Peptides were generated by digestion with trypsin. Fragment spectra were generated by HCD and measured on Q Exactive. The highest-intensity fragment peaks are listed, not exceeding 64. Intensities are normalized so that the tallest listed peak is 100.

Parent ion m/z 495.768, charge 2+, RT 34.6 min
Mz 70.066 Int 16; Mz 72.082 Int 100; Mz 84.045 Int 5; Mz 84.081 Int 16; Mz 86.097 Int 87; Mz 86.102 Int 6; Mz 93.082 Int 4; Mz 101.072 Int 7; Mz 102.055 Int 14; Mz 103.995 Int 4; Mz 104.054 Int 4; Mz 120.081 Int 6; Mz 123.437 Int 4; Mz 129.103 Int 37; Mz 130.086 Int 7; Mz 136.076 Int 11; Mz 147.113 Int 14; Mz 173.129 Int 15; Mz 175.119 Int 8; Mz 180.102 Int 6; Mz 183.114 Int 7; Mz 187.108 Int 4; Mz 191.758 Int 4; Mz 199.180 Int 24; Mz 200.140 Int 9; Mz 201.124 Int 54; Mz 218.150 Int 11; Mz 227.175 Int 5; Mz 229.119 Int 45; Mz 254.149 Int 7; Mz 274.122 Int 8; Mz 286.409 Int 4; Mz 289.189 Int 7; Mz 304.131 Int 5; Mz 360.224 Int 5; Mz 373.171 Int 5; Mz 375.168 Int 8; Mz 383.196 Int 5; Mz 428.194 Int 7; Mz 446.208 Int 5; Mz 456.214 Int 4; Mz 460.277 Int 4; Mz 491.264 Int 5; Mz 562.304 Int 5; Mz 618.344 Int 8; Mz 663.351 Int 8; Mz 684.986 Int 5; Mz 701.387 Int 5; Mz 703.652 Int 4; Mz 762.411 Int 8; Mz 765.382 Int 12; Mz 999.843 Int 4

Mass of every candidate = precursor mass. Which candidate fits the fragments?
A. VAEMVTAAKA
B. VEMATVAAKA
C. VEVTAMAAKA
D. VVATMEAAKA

VEVTAMAAKA, labeled C. The counts of b and y ions that match are 3 for A, 5 for B, 8 for C and 3 for D.

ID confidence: very high
Peak identities: 72.082: V immonium; 84.045: E-H2O immonium; 84.081: K-NH3 immonium; 102.055: E immonium; 104.054: M immonium; 200.140: y2-H2O; 201.124: a2; 218.150: y2; 229.119: b2; 274.122: internal AMA; 289.189: y3; 304.131: internal TAM; 360.224: y4; 375.168: internal TAMA; 491.264: y5; 562.304: y6; 663.351: y7; 762.411: y8